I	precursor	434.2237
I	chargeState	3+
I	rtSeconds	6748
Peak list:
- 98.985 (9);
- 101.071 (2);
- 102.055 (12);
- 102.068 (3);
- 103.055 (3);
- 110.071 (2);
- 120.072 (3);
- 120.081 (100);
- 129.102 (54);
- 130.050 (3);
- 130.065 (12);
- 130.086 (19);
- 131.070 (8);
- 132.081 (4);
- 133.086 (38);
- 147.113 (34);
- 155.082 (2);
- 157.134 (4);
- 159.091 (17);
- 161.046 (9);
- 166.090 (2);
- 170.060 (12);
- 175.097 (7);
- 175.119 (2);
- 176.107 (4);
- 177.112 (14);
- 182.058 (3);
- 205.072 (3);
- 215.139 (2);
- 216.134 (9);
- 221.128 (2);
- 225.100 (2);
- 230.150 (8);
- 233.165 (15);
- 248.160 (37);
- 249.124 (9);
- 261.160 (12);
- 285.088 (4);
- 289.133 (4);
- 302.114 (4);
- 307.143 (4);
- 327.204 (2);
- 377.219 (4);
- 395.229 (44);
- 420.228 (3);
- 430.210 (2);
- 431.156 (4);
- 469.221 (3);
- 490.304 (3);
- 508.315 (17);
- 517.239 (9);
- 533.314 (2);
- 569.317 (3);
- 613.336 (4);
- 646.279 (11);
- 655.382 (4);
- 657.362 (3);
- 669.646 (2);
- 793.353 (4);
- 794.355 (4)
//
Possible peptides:
1. SKWDEFIFTK, probability 99%
Chemical formula: C63H89N13O17 | Share of listed intensity explained: 69% | Bonds covered: 7 of 9 | From protein: Tetraspanin-14 (Tspan14, Q8QZY6) | Location: 210-219 | Precursor neutral mass: 1299.649 Da | Order taken from the database: S1-K2, W3-D4
Ion assignments: {"102.055": "E immonium", "120.081": "F immonium", "129.102": "y1-18", "130.086": "y1-17", "147.113": "y1", "159.091": "W immonium", "216.134": "b2", "221.128": "int(FT-28)", "230.150": "y2-18", "233.165": "int(FI-28)", "248.160": "y2", "249.124": "int(FT)", "261.160": "int(FI)", "302.114": "int(WD)", "377.219": "y3-18", "395.229": "y3", "430.210": "int(KWD)", "431.156": "int(WDE)", "490.304": "y4-18", "508.315": "y4", "517.239": "b4", "646.279": "b5", "655.382": "y5", "793.353": "b6"}

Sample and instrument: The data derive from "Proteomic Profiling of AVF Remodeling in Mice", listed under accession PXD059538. The sample derives from Mus musculus. Saline-perfused IVC tissue flash-frozen, lysed in RIPA buffer, homogenized on ice, enzymatically digested; LC-MS/MS on Q Exactive HF. Conditions of this sample: material: inferior vena cava tissue; time: postoperative day 7. Protein digestion was performed with trypsin. MS instrument: Q Exactive HF.